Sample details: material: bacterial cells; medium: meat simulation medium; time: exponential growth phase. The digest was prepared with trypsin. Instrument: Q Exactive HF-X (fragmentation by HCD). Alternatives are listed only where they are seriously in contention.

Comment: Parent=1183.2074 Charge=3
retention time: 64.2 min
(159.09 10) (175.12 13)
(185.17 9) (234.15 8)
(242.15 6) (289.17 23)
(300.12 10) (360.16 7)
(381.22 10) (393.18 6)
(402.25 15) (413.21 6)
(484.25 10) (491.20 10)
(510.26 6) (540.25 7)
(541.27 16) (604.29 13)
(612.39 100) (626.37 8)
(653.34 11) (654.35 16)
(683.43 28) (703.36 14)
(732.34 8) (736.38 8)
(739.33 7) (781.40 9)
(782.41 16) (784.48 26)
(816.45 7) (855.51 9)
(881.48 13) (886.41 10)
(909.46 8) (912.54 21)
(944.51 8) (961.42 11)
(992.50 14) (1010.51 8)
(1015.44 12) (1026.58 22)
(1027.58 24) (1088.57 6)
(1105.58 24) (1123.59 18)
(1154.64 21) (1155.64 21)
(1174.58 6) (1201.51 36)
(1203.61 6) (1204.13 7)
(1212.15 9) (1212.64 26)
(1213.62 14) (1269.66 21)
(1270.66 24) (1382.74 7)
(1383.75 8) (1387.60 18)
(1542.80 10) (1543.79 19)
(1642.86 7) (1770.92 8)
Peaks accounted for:
y2	234.15
y3	381.22
y4	510.26
y6	739.33
y7	886.41
y8	1015.44
y10	1201.51
y11	1387.60
b6	703.36
b7	816.45
b8	944.51
a2	185.17
imm W	159.09
Assignment: VIPDFMIQGGDPTGTGMGGESLWGEEFNDEFSK, probability 90%
Mods: none; Formula: C156H227N37O54S2; Precursor mass error: +11.5 ppm; Share of listed intensity explained: 17%; Bond coverage: 11 of 32; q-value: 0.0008; Protein: Peptidyl-prolyl cis-trans isomerase (RAK27_00035, A0AAW9JKY5); Protein positions: 60-92; Species: Carnobacterium maltaromaticum; Stretches of unproven order: V1-M6, G9-L22, G24-E25, N28-D29, S32-K33